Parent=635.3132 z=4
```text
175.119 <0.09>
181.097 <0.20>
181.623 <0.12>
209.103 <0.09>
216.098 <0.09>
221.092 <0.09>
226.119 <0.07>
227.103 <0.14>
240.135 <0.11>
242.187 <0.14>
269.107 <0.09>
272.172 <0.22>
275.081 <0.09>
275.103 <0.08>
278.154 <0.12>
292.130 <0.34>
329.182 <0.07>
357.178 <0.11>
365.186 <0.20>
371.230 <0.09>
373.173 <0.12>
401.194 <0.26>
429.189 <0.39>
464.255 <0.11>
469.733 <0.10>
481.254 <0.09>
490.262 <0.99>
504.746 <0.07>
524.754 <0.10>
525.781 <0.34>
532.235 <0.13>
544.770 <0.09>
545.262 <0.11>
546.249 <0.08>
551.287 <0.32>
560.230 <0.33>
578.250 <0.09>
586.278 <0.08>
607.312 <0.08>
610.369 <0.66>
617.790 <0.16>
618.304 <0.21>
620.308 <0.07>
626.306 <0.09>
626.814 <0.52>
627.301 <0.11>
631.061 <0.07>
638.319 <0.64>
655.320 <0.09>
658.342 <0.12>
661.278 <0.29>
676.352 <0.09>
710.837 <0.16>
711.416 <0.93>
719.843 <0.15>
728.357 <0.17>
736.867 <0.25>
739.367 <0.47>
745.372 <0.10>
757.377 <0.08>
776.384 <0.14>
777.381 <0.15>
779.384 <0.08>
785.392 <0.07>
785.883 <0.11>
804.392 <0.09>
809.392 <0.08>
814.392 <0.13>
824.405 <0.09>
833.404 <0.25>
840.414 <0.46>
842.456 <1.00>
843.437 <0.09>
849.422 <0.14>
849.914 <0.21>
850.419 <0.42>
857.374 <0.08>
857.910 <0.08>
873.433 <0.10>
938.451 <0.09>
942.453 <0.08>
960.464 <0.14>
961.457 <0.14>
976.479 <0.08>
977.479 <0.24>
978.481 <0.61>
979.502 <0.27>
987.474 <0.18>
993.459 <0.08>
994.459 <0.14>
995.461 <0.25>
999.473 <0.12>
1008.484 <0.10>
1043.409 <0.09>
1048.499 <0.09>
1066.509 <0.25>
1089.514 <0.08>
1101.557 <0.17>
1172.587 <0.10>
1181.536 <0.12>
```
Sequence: IKEASESQNLEKDPETTSSVSMK [confident, 99%]
PTMs: none
Theoretical neutral mass: 2537.2167 Da
Organism: Cricetulus griseus
Precursor neutral mass: 2537.224 Da
Order taken from the database: I1-K2, A4-E6, M22-K23
Interpreted peaks:
242.19 → b_2
278.15 → y_2
329.18 → int. KEA
357.18 → int. NLE
365.19 → y_3
371.23 → b_3
373.17 → int. EKD
464.26 → y_4
524.75 → y_10-H2O++
551.29 → y_5
620.31 → y_6-H2O
631.06 → precursor-NH3++++
638.32 → y_6
655.32 → y_12++
658.34 → b_6
710.84 → y_13-H2O++
719.84 → y_13++
736.87 → b_13++
739.37 → y_7
745.37 → b_7
776.38 → y_14++
785.39 → b_14++
824.41 → y_15-H2O++
833.40 → y_15++
840.41 → y_8
849.91 → b_15++
873.43 → b_8
942.45 → b_17-NH3++
987.47 → b_9
1048.50 → y_10-H2O
1066.51 → y_10
1181.54 → y_11

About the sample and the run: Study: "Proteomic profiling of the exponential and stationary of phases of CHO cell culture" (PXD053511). Sample: Cricetulus griseus. Experimental condition: strain: CHO-K1GS (non-antibody producing); material: cell pellet; medium: CD FortiCHO with 4 mM L-glutamine; treatment: cycloheximide before harvest; dose: 100 µg/ml for 5 min; time: 96 h (exponential phase). Proteins were subjected to digestion with trypsin. For these measurements the instrument was Orbitrap Eclipse and fragmentation was done by HCD.